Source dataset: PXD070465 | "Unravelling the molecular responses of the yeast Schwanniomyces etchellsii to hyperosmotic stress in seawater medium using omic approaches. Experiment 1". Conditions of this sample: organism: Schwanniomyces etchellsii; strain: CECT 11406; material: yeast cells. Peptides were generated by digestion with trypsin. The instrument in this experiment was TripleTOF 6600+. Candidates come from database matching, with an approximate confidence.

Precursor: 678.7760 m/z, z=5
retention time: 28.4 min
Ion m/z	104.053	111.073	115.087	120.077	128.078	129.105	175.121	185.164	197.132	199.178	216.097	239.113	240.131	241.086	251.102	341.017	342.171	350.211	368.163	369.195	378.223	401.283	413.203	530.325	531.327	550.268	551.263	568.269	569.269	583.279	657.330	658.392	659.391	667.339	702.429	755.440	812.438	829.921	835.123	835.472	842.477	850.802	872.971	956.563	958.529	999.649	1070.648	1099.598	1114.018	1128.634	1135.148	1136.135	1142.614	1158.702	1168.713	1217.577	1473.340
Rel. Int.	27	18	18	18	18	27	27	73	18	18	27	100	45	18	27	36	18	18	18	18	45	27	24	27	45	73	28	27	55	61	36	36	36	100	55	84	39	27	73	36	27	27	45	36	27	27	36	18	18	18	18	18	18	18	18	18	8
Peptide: THESIVLSQEQLDHINKHLVLLSPQEILR
Est. probability: 0.90
PTMs: none
Theoretical neutral mass: 3388.8467 Da
Error: -0.9 ppm
Backbone bonds with an ion: 11 of 28
Precursor neutral mass: 3388.844 Da
Order not shown by the fragments: T1-H2, S4-I5, L7-L21
Ions assigned:
239.11	b2
667.34	b6
755.44	y6
550.27	b5-H2O
378.22	y6++
812.44	b21+++
658.39	y5
175.12	y1
401.28	y3
530.33	y4
568.27	b5
842.48	y7
368.16	b3